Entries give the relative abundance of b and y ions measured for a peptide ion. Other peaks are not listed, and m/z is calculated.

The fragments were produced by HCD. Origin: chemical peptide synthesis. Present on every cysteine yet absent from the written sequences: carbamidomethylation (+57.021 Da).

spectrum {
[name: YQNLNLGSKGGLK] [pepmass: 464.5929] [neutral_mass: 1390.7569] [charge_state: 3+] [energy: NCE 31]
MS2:
> 147.113 | 270 = y(1)
> 159.113 | 11 = y(3)²⁺
> 251.671 | 11 = y(5)²⁺
> 260.197 | 36 = y(2)
> 292.129 | 465 = b(2)
> 295.187 | 17 = y(6)²⁺
> 317.218 | 51 = y(3)
> 323.698 | 73 = y(7)²⁺
> 374.240 | 257 = y(4)
> 380.240 | 140 = y(8)²⁺
> 406.172 | 104 = b(3)
> 437.261 | 288 = y(9)²⁺
> 493.803 | 272 = y(10)²⁺
> 502.335 | 86 = y(5)
> 519.256 | 38 = b(4)
> 550.825 | 671 = y(11)²⁺
> 589.367 | 161 = y(6)
> 614.854 | 209 = y(12)²⁺
> 623.333 | 21 = b(12)²⁺
> 633.299 | 75 = b(5)
> 646.388 | 999 = y(7)
> 759.472 | 411 = y(8)
> 873.515 | 511 = y(9)
> 986.599 | 72 = y(10)
> 1100.642 | 10 = y(11)
}

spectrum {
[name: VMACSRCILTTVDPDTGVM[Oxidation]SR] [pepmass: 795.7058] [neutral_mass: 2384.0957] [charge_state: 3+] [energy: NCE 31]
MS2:
> 175.119 | 86 = y(1)
> 231.116 | 233 = b(2)
> 262.151 | 40 = y(2)
> 283.142 | 19 = y(5)²⁺
> 302.153 | 56 = b(3)
> 409.186 | 61 = y(3)
> 433.177 | 107 = b(7)²⁺
> 439.705 | 260 = y(8)²⁺
> 489.720 | 117 = b(8)²⁺
> 497.219 | 54 = y(9)²⁺
> 508.255 | 38 = y(4)
> 546.262 | 57 = b(9)²⁺
> 546.753 | 29 = y(10)²⁺
> 565.276 | 129 = y(5)
> 666.324 | 354 = y(6)
> 705.317 | 34 = b(6)
> 754.357 | 16 = b(13)²⁺
> 781.351 | 181 = y(7)
> 860.397 | 61 = b(15)²⁺
> 865.348 | 127 = b(7)
> 878.404 | 999 = y(8)
> 962.467 | 47 = y(17)²⁺
> 978.432 | 278 = b(8)
> 993.431 | 385 = y(9)
> 1042.482 | 20 = y(18)²⁺
> 1078.001 | 50 = y(19)²⁺
> 1091.516 | 347 = b(9)
> 1092.499 | 194 = y(10)
> 1192.563 | 103 = b(10)
> 1193.547 | 100 = y(11)
> 1293.611 | 79 = b(11)
> 1294.594 | 99 = y(12)
> 1392.680 | 54 = b(12)
> 1507.707 | 164 = b(13)
}

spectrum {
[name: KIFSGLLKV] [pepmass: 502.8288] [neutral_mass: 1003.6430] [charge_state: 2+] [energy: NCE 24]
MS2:
> 118.086 | 98 = y(1)
> 242.186 | 426 = b(2)
> 246.181 | 481 = y(2)
> 359.265 | 92 = y(3)
> 380.242 | 5 = b(7)²⁺
> 382.239 | 8 = y(7)²⁺
> 389.255 | 83 = b(3)
> 438.781 | 16 = y(8)²⁺
> 444.289 | 219 = b(8)²⁺
> 472.349 | 12 = y(4)
> 476.287 | 39 = b(4)
> 529.371 | 86 = y(5)
> 533.308 | 22 = b(5)
> 616.403 | 171 = y(6)
> 646.392 | 244 = b(6)
> 759.476 | 999 = b(7)
> 763.471 | 899 = y(7)
> 876.555 | 558 = y(8)
> 887.571 | 108 = b(8)
}

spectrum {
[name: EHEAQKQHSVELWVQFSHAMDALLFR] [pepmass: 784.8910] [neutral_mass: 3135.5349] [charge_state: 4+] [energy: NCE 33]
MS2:
> 175.119 | 245 = y(1)
> 267.109 | 999 = b(2)
> 322.187 | 66 = y(2)
> 396.151 | 404 = b(3)
> 435.271 | 113 = y(3)
> 467.188 | 108 = b(4)
> 494.733 | 82 = b(8)²⁺
> 537.282 | 367 = y(9)²⁺
> 538.249 | 182 = b(9)²⁺
> 548.355 | 70 = y(4)
> 574.292 | 61 = y(14)³⁺
> 580.798 | 178 = y(10)²⁺
> 587.784 | 132 = b(10)²⁺
> 595.247 | 76 = b(5)
> 619.393 | 566 = y(5)
> 652.305 | 127 = b(11)²⁺
> 654.332 | 228 = y(11)²⁺
> 708.847 | 218 = b(12)²⁺
> 718.361 | 250 = y(12)²⁺
> 723.342 | 101 = b(6)
> 734.420 | 277 = y(6)
> 762.721 | 166 = y(19)³⁺
> 767.895 | 302 = y(13)²⁺
> 801.887 | 186 = b(13)²⁺
> 805.407 | 60 = y(20)³⁺
> 840.057 | 46 = b(21)³⁺
> 848.106 | 56 = y(21)³⁺
> 851.421 | 233 = b(14)²⁺
> 860.935 | 397 = y(14)²⁺
> 865.460 | 693 = y(7)
> 914.471 | 209 = y(23)³⁺
> 915.450 | 196 = b(15)²⁺
> 917.477 | 293 = y(15)²⁺
> 936.497 | 836 = y(8)
> 957.485 | 372 = y(24)³⁺
> 981.998 | 318 = y(16)²⁺
> 988.984 | 57 = b(16)²⁺
> 1031.533 | 213 = y(17)²⁺
> 1073.556 | 319 = y(9)
> 1075.049 | 250 = y(18)²⁺
> 1143.578 | 138 = y(19)²⁺
> 1160.588 | 294 = y(10)
> 1307.656 | 257 = y(11)
> 1435.715 | 190 = y(12)
> 1435.724 | 190 = y(24)²⁺
> 1534.783 | 75 = y(13)
}

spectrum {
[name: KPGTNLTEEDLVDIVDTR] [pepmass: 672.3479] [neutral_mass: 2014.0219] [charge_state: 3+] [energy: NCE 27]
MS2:
> 175.119 | 26 = y(1)
> 226.155 | 9 = b(2)
> 276.167 | 248 = y(2)
> 302.177 | 17 = y(5)²⁺
> 356.703 | 7 = b(7)²⁺
> 384.224 | 8 = b(4)
> 391.194 | 129 = y(3)
> 409.224 | 30 = y(7)²⁺
> 421.224 | 16 = b(8)²⁺
> 465.766 | 5 = y(8)²⁺
> 485.746 | 22 = b(9)²⁺
> 490.262 | 321 = y(4)
> 498.267 | 9 = b(5)
> 543.259 | 259 = b(10)²⁺
> 599.801 | 113 = b(11)²⁺
> 603.346 | 229 = y(5)
> 611.351 | 50 = b(6)
> 649.335 | 39 = b(12)²⁺
> 706.849 | 103 = b(13)²⁺
> 712.399 | 46 = b(7)
> 718.373 | 999 = y(6)
> 763.391 | 14 = b(14)²⁺
> 817.441 | 350 = y(7)
> 841.441 | 68 = b(8)
> 895.444 | 5 = y(16)²⁺
> 930.525 | 39 = y(8)
> 970.484 | 42 = b(9)
> 1045.552 | 41 = y(9)
> 1085.511 | 291 = b(10)
> 1174.595 | 14 = y(10)
> 1198.595 | 230 = b(11)
> 1297.663 | 15 = b(12)
> 1412.690 | 30 = b(13)
}

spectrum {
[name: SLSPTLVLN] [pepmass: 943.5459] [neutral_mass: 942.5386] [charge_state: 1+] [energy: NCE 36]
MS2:
> 133.061 | 267 = y(1)
> 201.123 | 999 = b(2)
> 246.145 | 585 = y(2)
> 288.155 | 857 = b(3)
> 385.208 | 190 = b(4)
> 486.256 | 409 = b(5)
> 599.340 | 392 = b(6)
> 656.398 | 40 = y(6)
> 698.408 | 145 = b(7)
}